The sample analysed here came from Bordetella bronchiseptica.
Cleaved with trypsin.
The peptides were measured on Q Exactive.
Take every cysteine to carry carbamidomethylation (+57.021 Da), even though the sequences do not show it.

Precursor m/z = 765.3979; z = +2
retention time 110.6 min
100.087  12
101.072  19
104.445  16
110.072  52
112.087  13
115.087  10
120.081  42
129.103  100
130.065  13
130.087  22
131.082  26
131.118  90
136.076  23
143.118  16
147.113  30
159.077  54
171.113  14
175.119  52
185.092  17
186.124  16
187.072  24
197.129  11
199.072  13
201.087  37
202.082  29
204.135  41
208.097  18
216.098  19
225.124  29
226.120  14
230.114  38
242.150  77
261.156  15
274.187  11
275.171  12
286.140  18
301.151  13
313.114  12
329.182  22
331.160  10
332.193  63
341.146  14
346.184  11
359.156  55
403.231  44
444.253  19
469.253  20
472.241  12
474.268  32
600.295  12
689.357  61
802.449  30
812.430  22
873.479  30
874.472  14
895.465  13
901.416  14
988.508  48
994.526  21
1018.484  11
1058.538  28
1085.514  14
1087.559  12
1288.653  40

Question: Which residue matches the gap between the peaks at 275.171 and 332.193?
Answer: The two peaks differ by 57.022; this matches glycine (G), residue mass 57.021.

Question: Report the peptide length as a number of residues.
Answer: It contains 16 residues.

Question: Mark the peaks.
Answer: {"147.113": "y1 +K", "204.135": "y2 +G", "275.171": "y3 +A", "332.193": "y4 +G", "403.231": "y5 +A", "474.268": "y6 +A", "689.357": "y8 +SQ", "802.449": "y9 +L", "873.479": "y10 +A", "988.508": "y11 +D", "1288.653": "y14 +SNV", "242.150": "b2 +LQ", "329.182": "b3 +S", "129.103": "y1-H2O", "130.087": "y1-NH3", "186.124": "y2-H2O", "225.124": "b2-NH3", "286.140": "int VDA", "301.151": "int SNV", "101.072": "imm Q"}

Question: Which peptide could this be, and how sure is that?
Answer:
1. LQSNVDALSQAAGAGK (prob. 99%)
Apparently also in the isolation window: SAAEIVM[Oxidation]TELHAGGK, 2+, precursor 765.39. Ions: b2 159.077, b3 230.114, y3 261.156, b4 359.156, y5 469.253, b5 472.241, y8 812.430, y10 1058.538